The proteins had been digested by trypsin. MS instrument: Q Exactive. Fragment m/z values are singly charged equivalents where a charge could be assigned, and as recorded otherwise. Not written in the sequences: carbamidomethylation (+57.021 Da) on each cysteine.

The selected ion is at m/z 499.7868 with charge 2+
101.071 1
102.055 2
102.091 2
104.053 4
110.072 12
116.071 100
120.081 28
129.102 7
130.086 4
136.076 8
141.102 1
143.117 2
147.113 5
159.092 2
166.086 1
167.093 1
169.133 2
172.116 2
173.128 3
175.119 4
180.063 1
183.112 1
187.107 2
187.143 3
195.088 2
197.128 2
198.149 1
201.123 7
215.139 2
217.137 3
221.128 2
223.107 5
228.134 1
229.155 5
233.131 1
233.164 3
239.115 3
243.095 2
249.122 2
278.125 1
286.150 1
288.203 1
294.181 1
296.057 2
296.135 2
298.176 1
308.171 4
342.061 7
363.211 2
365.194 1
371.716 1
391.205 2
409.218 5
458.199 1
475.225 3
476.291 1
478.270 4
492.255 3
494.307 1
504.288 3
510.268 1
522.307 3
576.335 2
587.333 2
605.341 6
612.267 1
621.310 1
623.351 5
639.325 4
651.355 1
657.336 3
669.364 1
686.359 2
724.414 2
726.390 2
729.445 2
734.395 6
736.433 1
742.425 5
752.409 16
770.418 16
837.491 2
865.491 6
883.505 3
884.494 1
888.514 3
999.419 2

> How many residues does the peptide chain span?
Residue count: 9.

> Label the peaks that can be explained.
  116.071 y1
  229.155 y2
  308.171 b3
  409.218 b4
  522.307 b5
  623.351 b6
  770.418 b7
  883.505 b8
  391.205 b4-H2O
  504.288 b5-H2O
  605.341 b6-H2O
  752.409 b7-H2O
  865.491 b8-H2O
  143.117 a2
  494.307 a5
  742.425 a7
  167.093 int. GH-CO
  187.143 int. TL-CO
  195.088 int. GH
  197.128 int. TL-H2O
  215.139 int. TL
  221.128 int. TF-CO
  239.115 int. HT
  249.122 int. TF
  278.125 int. GHT-H2O
  296.135 int. GHT
  110.072 immonium H
  120.081 immonium F

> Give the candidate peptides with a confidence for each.
LGHTLTFLP
Estimated probability: 0.99

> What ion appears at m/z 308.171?
The annotation at m/z 308.171 is b3, which stands for the first 3 residues (LGH), charge 1+.

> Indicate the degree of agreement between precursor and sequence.
The mass error is -0.6 ppm, as the calculated m/z is 499.7871.

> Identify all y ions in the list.
y1 and y2.

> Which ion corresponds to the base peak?
The ion at m/z 116.071 is y1, corresponding to the last residue (P), charge 1+.